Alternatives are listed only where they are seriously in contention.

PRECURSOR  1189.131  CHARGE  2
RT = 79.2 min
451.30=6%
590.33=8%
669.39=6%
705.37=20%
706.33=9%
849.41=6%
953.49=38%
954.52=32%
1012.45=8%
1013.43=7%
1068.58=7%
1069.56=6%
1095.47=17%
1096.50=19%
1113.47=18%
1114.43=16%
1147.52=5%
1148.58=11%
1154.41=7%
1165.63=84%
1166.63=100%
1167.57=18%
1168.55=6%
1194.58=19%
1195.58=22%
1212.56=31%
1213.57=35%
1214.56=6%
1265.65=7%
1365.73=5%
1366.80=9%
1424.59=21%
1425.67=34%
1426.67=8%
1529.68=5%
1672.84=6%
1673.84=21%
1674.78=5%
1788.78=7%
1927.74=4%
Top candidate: [TMTpro]-VADDGSYTVPDGNLFAK[TMTpro]
Assignment confidence: very high, 99%
Mods: a TMTpro tag on the N-terminus and a TMTpro tag on K17; Calculated mass: 2376.2458 Da; Share of listed intensity explained: 52%; Source protein: Cytochrome (KY5_6931, A0A291QJP6); Measured neutral mass: 2376.247 Da; Residues the ladder does not order: V1-D3, G5-S6, G12-L14, F15-A16
Peak assignments: y1 (451.30) | y3 (669.39) | y6 (953.49) | y7 (1068.58) | y8 (1165.63) | y10 (1365.73) | y13 (1672.84) | b3 (590.33) | b4 (705.37) | b6 (849.41) | b7 (1012.45) | b8 (1113.47) | b9 (1212.56) | b11 (1424.59) | y8-18 (1147.52) | y8-17 (1148.58) | b8-18 (1095.47) | b8-17 (1096.50) | b9-18 (1194.58) | b9-17 (1195.58) | b4 iso1 (706.33)

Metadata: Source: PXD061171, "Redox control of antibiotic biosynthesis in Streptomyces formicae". The sample material stems from Streptomyces formicae. Sample conditions: material: whole-cell biomass; medium: SFM agar; time: 5 days growth. Proteins were subjected to digestion with trypsin. Precursors were fragmented using CID; instrument: Orbitrap Eclipse. MS2 resolution: low (0.5 m/z tolerance).